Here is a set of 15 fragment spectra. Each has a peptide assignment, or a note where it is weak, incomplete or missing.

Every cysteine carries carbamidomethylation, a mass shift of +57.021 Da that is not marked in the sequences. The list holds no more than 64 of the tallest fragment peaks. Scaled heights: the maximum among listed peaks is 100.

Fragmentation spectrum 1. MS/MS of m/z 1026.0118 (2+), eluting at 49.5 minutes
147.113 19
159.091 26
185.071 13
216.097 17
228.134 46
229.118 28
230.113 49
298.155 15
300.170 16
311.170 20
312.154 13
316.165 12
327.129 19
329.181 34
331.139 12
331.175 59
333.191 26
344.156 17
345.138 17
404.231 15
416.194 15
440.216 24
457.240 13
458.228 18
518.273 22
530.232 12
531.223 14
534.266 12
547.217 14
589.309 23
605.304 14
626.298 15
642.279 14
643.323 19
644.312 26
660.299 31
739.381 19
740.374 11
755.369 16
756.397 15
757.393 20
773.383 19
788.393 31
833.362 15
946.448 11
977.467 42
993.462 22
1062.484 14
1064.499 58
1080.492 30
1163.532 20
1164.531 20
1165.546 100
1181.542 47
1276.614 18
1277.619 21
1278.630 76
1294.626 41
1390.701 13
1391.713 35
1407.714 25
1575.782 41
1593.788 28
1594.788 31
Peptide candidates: not identified
Observed mass: 2050.009 Da

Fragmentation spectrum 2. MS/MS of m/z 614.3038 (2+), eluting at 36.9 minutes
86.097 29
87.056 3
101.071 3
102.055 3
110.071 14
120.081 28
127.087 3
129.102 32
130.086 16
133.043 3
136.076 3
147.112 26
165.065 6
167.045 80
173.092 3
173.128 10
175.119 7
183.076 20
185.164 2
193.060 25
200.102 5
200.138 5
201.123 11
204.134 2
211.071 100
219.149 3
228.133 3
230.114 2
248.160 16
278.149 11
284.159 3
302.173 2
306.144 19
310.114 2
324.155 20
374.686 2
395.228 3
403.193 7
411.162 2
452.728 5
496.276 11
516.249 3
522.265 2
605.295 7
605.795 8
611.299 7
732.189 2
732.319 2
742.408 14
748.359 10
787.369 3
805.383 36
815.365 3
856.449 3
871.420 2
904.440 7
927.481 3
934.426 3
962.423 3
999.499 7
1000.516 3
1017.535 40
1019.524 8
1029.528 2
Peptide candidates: no peptide assigned
Observed mass: 1226.593 Da

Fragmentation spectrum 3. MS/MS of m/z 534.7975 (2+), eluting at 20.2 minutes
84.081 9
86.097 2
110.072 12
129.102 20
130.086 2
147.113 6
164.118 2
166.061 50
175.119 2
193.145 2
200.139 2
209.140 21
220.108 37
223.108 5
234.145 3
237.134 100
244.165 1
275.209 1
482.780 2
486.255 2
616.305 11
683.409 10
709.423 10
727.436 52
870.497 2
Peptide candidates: no peptide assigned
Observed mass: 1067.580 Da

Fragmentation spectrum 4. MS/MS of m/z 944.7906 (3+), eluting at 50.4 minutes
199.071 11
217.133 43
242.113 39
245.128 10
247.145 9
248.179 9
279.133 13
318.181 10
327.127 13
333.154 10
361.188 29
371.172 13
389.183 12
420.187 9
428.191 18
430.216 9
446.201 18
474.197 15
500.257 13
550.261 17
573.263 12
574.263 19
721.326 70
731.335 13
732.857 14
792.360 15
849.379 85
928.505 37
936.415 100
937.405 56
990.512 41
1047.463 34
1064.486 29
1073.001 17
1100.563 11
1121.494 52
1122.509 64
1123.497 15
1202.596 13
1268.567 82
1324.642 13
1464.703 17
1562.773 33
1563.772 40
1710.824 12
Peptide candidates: unidentified
Observed mass: 2831.350 Da

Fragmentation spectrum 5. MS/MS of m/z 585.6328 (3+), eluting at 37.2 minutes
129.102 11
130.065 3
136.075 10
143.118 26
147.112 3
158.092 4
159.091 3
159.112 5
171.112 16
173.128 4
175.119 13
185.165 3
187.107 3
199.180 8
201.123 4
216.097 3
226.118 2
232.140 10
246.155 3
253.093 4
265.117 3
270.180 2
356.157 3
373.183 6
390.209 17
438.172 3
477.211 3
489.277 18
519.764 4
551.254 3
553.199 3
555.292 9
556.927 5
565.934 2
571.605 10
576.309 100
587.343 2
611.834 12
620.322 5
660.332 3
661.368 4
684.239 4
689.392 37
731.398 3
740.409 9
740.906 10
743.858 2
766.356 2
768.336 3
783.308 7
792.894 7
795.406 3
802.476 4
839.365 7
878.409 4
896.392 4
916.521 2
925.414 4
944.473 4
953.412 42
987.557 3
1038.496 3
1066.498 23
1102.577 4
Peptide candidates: no reliable match
Observed mass: 1753.877 Da

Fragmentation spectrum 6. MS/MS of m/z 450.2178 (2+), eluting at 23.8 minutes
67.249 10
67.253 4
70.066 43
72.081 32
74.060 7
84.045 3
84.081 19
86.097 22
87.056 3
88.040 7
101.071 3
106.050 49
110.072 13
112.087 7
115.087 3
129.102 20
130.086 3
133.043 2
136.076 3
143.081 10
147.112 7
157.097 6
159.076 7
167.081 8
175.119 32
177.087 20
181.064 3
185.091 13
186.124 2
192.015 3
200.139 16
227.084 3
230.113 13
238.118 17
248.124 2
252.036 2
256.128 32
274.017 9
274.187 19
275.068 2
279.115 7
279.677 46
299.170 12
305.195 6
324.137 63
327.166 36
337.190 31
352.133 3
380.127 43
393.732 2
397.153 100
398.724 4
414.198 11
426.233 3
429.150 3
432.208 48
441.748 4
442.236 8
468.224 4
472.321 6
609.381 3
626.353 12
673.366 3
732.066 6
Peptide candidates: no reliable match
Observed mass: 898.421 Da

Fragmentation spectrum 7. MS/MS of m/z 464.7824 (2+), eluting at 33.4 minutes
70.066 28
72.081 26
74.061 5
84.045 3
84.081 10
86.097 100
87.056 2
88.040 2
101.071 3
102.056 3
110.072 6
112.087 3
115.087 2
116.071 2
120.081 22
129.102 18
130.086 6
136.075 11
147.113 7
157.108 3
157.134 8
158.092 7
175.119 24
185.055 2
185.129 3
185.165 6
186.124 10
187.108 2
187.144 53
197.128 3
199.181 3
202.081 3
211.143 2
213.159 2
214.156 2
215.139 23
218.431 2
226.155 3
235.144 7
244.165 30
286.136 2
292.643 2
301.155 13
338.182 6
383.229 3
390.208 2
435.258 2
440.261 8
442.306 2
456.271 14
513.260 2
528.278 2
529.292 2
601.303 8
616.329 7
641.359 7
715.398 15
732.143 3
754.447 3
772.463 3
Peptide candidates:
1. RLEELLR [0.25]
Observed mass: 927.550 Da
Assignments: 86.10 immonium L/I, 175.12 y1, 456.27 precursor-NH3^2, 641.36 b5, 158.09 y1-NH3, 754.45 b6, 772.46 y6, 84.05 immonium E-H2O, 157.11 y1-H2O, 102.06 immonium E, 112.09 immonium R-NH3, 528.28 b4

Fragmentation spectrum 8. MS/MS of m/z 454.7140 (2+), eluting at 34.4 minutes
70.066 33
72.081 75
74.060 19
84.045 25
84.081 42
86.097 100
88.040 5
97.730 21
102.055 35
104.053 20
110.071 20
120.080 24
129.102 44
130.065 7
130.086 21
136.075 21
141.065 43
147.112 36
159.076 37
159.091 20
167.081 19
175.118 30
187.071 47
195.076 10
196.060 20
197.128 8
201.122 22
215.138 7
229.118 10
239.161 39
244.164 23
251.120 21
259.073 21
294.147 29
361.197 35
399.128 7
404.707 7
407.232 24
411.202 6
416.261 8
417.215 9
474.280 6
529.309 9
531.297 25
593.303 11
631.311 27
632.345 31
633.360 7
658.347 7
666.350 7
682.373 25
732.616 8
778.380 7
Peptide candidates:
1. ADEWLM(ox)K [0.85]
Backbone bonds with an ion: 4 of 6
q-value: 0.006
Observed mass: 907.413 Da
Order not shown by the fragments: A1-D2, E3-W4
Assignments: 86.10 immonium L/I, 187.07 b2, 129.10 y1-H2O, 84.08 immonium K-NH3, 159.08 a2, 147.11 y1, 102.06 immonium E, 294.15 y2, 84.05 immonium E-H2O, 407.23 y3, 130.09 y1-NH3, 104.05 immonium M, 159.09 immonium W, 529.31 y4-CH4SO, 88.04 immonium D

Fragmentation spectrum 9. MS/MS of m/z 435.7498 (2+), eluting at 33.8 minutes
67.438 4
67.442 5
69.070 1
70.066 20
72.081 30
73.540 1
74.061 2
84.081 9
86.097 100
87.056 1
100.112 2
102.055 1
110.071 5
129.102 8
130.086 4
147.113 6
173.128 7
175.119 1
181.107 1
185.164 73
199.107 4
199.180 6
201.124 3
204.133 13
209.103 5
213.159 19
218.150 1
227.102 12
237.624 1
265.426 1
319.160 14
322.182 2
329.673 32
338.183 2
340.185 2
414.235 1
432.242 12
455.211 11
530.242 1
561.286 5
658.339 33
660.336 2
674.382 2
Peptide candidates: unknown
Observed mass: 869.485 Da

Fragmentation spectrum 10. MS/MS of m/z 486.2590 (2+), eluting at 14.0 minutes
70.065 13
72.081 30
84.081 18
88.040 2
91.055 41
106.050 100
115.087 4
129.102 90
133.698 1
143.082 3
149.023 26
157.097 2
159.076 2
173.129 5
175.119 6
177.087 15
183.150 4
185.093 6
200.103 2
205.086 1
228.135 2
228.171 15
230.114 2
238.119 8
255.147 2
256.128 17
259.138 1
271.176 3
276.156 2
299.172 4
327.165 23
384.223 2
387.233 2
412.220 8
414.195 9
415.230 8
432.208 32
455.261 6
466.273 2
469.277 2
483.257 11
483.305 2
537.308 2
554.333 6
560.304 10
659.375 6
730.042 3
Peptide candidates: no confident match
Observed mass: 970.503 Da

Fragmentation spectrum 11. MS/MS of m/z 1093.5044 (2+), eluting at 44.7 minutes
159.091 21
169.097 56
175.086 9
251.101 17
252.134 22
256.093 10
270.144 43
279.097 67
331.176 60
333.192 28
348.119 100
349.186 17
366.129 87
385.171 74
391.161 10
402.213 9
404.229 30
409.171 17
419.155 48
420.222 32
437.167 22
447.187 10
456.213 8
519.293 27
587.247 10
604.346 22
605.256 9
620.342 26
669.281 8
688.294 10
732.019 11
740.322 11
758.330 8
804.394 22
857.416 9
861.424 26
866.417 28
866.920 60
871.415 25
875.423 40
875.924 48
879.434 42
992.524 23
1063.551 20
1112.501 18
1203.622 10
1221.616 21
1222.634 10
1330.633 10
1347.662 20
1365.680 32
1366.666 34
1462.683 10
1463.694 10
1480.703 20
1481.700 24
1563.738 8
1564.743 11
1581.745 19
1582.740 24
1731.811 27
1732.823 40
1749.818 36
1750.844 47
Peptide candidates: not identified
Observed mass: 2184.994 Da

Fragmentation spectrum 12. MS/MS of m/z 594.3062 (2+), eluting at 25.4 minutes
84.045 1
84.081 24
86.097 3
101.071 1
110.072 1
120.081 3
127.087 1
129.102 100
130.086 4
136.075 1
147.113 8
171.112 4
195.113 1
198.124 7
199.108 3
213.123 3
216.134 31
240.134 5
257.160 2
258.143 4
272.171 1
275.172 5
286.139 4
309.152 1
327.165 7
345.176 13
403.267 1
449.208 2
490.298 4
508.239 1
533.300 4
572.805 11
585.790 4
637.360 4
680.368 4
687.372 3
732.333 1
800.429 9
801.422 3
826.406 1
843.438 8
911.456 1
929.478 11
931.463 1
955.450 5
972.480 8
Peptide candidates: unknown
Observed mass: 1186.598 Da

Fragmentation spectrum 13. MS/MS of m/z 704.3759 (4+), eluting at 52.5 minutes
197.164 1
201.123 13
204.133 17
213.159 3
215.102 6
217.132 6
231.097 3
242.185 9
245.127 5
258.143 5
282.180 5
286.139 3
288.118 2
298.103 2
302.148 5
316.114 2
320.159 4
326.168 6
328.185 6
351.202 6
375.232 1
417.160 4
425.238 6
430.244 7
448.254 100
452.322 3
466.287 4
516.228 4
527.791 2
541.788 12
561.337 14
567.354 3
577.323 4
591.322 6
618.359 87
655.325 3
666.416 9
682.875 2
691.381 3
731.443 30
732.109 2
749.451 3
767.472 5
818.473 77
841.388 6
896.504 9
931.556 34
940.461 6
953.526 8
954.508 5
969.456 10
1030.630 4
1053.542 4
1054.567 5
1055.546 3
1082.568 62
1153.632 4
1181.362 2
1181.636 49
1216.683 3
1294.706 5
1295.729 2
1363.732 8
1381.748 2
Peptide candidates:
1. LSGIHHDILEGLVNYAYTSQIEITK [0.35]
Observed mass: 2813.474 Da
Assignments: 1082.57 y9, 201.12 b2, 541.79 y9^2, 258.14 b3

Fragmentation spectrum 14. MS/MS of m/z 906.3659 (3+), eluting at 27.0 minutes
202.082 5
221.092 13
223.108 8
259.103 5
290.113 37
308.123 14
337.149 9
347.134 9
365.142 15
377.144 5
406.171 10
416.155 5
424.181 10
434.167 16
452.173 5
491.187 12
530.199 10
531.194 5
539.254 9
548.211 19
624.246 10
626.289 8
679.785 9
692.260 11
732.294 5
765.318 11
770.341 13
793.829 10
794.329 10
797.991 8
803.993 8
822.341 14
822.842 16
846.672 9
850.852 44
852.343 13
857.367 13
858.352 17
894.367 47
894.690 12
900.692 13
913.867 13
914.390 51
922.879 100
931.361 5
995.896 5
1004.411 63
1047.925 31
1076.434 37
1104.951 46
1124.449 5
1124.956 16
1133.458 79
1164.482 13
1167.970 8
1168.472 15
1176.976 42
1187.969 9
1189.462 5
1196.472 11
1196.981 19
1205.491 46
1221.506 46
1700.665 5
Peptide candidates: no reliable match
Observed mass: 2716.076 Da

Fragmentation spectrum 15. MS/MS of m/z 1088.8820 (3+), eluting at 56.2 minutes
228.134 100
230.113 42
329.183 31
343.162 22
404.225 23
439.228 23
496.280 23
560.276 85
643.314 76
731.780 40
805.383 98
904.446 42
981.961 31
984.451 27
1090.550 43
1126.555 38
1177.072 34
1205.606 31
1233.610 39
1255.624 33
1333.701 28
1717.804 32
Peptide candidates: unknown
Observed mass: 3263.624 Da

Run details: The sample was prepared from Homo sapiens. Experimental condition: strain: M9-ENL1; material: cell lysate; extract: neutravidin pull-down with biotinylated micheliolide probe. Digest: trypsin. MS/MS on Q Exactive Plus, fragmentation by HCD.